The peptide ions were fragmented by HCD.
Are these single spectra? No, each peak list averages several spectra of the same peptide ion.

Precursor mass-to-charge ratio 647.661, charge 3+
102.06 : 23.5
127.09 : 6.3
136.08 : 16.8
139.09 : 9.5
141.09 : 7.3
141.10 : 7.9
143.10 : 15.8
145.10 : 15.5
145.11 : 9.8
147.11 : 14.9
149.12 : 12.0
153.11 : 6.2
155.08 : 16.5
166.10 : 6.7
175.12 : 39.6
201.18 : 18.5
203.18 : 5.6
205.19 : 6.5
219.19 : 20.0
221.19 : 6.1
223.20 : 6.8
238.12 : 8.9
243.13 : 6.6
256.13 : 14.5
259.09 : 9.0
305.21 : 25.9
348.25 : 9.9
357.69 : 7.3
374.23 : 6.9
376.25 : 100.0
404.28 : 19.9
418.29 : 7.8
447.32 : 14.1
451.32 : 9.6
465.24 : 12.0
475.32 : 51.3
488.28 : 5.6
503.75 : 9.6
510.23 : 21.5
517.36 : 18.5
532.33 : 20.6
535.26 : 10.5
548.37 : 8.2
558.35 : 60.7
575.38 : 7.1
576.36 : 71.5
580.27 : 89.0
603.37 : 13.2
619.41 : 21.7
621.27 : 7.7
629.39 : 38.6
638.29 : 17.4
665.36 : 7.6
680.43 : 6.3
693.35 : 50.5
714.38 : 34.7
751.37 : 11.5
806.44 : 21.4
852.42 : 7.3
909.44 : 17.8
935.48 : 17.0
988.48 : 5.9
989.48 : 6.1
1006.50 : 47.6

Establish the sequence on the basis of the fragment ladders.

Precursor (3+) at m/z 647.661: neutral mass 1939.961 Da.

y series from the C-terminal end, starting value H2O + H+ (19.018):
y1 175.12: +156.10 = R
y? 510.23: +335.11 = unidentified residues
y? 638.29: +128.06 = Q
y? 751.37: +113.08 = L/I
y? 852.42: +101.05 = T
y? 909.44: +57.02 = G
y? 1006.50: +97.06 = P
Difference between MH+ and the last y ion: 934.47 = unidentified residues

Reading from the N-terminal end, the b series starts at a proton (1.007):
b? 465.24: +464.23 = a gap that could be C + G, after taking off the terminal +304.21
b? 580.27: +115.03 = D
b? 693.35: +113.08 = L/I
b? 806.44: +113.09 = L/I
b? 935.48: +129.04 = E

Sequence with mass gaps: [464.23]DLLEPGTLQ[335.11]R. L is written for L/I.

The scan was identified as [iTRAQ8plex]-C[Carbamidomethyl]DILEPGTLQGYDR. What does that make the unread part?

464.23: [iTRAQ8plex]-C[Carbamidomethyl], 464.236 by calculation
335.11: GYD, 335.112 by calculation
Total: 1939.962 Da calculated, 1939.961 Da from the precursor.

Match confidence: 0.99
Annotation: 102.06 = imm. E; 136.08 = imm. Y; 175.12 = y1; 238.12 = internal PGT-H2O; 256.13 = internal PGT; 305.21 = intact tag; 465.24 = b1; 503.75 = y9++; 510.23 = y4; 580.27 = b2; 621.27 = y5-NH3; 638.29 = y5; 665.36 = a3; 693.35 = b3; 751.37 = y6; 806.44 = b4; 852.42 = y7; 909.44 = y8; 935.48 = b5; 988.48 = y9-H2O; 989.48 = y9-H2O isotope; 1006.50 = y9